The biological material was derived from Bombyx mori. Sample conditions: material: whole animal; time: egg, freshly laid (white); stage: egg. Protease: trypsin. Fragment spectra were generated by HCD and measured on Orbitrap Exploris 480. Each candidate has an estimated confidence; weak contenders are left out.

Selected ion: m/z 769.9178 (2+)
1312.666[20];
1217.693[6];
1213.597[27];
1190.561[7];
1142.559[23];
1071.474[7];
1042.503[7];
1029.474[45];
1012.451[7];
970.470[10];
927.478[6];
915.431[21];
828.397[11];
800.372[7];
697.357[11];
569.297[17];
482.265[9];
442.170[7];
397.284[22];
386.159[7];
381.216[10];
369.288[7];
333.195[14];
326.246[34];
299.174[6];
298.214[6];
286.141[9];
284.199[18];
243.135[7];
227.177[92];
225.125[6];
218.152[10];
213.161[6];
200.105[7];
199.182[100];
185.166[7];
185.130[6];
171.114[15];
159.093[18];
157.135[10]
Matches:
* LIVAINSMQSTYAK (confidence 99%)
Theoretical neutral mass: 1537.8174 Da; Mass error: +2.4 ppm; Explained intensity: 80%; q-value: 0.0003; From protein: Angiotensin-converting enzyme (B9X255); Protein's organism: Bombyx mori
Labelled peaks:
- internal-AI-28, 157.135
- internal-VA, 171.114
- internal-AI, 185.130
- internal-IV-28, 185.166
- a2, 199.182
- internal-IV, 213.161
- y2, 218.152
- b2, 227.177
- internal-IVA, 284.199
- internal-AIN, 299.174
- b3, 326.246
- a4, 369.288
- y3, 381.216
- b4, 397.284
- y4, 482.265
- y5, 569.297
- y6, 697.357
- y7, 828.397
- y8, 915.431
- y9-17, 1012.451
- y9, 1029.474
- y10, 1142.559
- y11, 1213.597
- y12, 1312.666